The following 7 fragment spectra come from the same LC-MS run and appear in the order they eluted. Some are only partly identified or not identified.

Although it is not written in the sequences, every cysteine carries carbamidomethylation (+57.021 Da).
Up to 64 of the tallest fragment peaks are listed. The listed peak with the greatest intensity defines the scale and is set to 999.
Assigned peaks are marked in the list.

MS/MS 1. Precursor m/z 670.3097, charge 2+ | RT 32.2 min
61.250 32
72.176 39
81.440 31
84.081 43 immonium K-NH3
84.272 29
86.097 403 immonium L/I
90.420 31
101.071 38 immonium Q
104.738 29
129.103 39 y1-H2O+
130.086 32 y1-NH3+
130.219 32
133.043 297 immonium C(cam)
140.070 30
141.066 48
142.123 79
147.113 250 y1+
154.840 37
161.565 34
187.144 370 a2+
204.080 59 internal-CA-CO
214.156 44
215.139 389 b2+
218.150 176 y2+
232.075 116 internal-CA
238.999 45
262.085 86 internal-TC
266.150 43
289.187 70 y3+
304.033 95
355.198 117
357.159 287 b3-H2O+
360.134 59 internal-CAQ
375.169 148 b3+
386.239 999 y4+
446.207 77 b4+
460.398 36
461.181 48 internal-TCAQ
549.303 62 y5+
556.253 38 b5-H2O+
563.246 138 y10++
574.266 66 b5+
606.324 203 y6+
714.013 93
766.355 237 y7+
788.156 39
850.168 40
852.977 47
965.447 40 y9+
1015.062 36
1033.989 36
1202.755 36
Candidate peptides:
1. LTCAQCGYPAAK	0.99
Protein match: Ribosomal protein L37 (CNAG_03015, J9VGY9)

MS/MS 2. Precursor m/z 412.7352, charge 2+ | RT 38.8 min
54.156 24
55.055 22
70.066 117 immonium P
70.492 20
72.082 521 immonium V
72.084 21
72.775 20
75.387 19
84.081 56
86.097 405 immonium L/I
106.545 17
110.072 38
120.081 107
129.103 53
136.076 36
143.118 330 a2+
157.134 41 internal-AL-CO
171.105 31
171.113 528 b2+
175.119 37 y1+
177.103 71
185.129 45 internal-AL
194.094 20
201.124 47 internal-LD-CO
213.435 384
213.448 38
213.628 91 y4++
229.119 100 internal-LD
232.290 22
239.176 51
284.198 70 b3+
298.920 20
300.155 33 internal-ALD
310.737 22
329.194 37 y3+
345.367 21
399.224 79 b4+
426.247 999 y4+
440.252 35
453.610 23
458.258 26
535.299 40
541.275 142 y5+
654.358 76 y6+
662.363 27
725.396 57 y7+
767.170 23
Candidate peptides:
1. VALDPPGR	0.99
Protein match: guanosine-diphosphatase (CNAG_03996, J9VJB3)

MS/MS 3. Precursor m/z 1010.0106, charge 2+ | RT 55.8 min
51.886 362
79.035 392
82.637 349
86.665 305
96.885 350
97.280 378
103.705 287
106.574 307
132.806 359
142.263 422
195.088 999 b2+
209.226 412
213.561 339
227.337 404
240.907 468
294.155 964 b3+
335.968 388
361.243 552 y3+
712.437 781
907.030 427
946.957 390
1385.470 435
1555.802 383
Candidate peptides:
1. GHVFSAEQRPGTPMYTLK	0.60

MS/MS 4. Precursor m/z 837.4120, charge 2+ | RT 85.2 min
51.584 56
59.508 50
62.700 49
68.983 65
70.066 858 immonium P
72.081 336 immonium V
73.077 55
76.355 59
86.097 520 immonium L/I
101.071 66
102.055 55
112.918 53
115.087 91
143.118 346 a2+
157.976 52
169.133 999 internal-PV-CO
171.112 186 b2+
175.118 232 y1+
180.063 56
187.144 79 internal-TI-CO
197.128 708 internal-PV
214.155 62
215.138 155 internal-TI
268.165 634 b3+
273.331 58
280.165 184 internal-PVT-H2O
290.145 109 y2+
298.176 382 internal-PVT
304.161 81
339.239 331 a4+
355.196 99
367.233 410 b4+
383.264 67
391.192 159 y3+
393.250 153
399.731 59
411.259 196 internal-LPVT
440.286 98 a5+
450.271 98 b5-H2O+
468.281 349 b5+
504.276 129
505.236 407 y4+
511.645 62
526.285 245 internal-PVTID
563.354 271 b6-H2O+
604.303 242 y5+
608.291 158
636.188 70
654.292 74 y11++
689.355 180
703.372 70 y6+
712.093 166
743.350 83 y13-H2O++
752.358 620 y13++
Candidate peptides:
1. GLPVTIDCDVVNTDR	0.99
Protein match: Glutamate synthase [NADH] (CNAG_04862, J9VXJ9)

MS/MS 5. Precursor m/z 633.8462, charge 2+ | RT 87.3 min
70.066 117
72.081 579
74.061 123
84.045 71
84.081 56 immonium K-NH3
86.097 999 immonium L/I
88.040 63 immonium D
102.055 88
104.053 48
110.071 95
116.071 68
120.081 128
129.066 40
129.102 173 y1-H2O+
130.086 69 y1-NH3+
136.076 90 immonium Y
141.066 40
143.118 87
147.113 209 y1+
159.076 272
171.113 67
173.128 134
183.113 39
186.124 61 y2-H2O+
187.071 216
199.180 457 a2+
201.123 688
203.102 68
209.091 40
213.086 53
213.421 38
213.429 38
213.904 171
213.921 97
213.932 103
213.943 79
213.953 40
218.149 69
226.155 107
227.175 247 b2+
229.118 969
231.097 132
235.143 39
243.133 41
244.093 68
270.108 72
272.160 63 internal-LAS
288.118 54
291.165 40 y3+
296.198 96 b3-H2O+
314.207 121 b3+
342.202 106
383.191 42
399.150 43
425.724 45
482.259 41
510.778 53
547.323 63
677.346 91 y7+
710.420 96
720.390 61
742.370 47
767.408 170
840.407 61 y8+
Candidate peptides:
1. LLSIYSDLASGK	0.90
Protein match: Sulfatase-modifying factor enzyme domain-containing protein (CNAG_04737, J9VSR9)

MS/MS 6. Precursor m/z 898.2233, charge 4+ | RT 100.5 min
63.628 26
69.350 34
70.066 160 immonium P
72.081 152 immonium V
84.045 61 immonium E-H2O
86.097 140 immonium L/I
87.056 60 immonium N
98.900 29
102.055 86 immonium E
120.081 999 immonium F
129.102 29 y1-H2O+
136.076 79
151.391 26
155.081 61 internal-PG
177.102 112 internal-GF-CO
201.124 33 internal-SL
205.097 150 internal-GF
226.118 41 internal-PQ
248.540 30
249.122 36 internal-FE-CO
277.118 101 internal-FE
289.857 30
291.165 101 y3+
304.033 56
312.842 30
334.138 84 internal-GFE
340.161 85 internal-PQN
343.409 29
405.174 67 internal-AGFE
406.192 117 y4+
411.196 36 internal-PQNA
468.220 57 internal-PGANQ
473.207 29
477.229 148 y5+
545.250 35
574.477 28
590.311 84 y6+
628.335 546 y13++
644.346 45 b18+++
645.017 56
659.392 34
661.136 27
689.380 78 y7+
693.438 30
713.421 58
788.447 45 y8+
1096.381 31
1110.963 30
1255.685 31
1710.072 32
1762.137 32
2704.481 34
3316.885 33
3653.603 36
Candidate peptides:
1. RPVSSLIGNQFAHIPQNAAGFEPGANQVVLADGSK	0.60

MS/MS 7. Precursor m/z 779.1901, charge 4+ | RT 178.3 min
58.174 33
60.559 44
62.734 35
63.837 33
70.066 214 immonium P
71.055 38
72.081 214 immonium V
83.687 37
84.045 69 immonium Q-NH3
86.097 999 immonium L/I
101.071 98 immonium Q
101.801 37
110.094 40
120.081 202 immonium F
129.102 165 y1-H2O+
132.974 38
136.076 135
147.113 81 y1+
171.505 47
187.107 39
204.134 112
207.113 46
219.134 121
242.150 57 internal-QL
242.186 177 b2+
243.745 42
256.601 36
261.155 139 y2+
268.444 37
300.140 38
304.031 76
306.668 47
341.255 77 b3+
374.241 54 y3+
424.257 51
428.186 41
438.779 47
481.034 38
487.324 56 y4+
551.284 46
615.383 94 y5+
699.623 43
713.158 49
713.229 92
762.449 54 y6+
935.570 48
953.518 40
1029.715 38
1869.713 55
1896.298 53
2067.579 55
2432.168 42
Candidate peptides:
1. LKVPPAIAQFSNTLDKNTATQLFQLLNK	0.90
Protein match: 60S ribosomal protein L8 (CNAG_05555, J9VX05)

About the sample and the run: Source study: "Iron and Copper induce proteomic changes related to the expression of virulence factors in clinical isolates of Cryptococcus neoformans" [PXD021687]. Sample origin: Cryptococcus neoformans VNI. Recorded for this sample: strain: clinical isolate 2807 (VNI); material: cytoplasmic protein extract of yeast cells; medium: minimal medium. The sample was digested using trypsin. Analysis was carried out on Q Exactive HF.